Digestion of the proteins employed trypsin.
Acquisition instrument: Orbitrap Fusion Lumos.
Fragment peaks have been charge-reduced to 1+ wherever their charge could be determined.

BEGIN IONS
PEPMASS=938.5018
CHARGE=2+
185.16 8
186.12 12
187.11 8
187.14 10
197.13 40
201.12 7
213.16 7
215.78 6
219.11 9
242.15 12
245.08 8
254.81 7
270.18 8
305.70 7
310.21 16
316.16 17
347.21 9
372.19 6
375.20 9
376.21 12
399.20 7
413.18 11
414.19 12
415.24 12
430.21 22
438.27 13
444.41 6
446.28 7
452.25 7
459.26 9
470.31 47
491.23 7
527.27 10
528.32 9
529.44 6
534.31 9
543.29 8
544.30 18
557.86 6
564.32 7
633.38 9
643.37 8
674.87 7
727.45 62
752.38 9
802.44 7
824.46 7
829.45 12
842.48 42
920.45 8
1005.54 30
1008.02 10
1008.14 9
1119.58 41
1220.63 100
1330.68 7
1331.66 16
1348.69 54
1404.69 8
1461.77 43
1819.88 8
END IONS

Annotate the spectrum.
470.31 y4+, 727.45 y7+, 842.48 y8+, 1005.54 y9+, 1119.58 y10+, 1220.63 y11+, 1348.69 y12+, 1461.77 y13+, 829.45 y15++, 219.11 b2+, 316.16 b3+, 415.24 b4+, 528.32 b5+, 824.46 y8-H2O+, 1330.68 y12-H2O+, 1331.66 y12-NH3+, 185.16 int VL-CO, 197.13 int PV, 201.12 int SI, 213.16 int VL, 242.15 int LQ, 310.21 int PVL, 438.27 int PVLQ

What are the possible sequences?
AFPVLQTNYN[Deamidated]GSIPVVR
Est. probability: 99%

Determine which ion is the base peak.
The ion y11+ gives the peak at m/z 1220.63; it corresponds to the last 11 residues (TNYNGSIPVVR), charge 1+.